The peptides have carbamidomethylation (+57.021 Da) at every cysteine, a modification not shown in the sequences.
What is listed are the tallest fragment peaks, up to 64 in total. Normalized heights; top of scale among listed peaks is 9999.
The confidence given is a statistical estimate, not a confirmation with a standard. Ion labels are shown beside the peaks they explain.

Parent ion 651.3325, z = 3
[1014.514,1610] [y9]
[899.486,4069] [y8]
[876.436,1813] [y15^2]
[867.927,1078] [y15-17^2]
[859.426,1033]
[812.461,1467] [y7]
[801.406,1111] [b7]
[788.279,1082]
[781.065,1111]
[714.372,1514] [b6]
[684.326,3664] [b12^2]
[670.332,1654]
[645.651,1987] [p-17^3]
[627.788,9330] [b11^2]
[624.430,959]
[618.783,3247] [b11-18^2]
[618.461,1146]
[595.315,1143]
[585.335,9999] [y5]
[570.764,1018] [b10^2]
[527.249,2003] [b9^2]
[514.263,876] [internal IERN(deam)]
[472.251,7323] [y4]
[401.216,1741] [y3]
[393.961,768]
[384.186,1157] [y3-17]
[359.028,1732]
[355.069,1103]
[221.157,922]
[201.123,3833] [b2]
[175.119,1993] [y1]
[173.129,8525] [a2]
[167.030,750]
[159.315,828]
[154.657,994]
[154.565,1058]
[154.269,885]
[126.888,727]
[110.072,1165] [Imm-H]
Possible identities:
1. TVIERN(deam)SHDSNIIAPER (95%)
Modified residues: deamidation on N6; Calculated monoisotopic mass: 1950.9759 Da; Mass error: -0.1 ppm; Bonds covered: 11 of 16; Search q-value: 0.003; Observed mass: 1950.976 Da; Residues the ladder does not order: T1-V2, I3-N6, P15-E16

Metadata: Species: Periplaneta americana. The sample: material: brain tissue; treatment: commercial pesticide (Laxman Rekha). Digestion enzyme: trypsin. The spectra come from Q Exactive, and fragmentation was by HCD.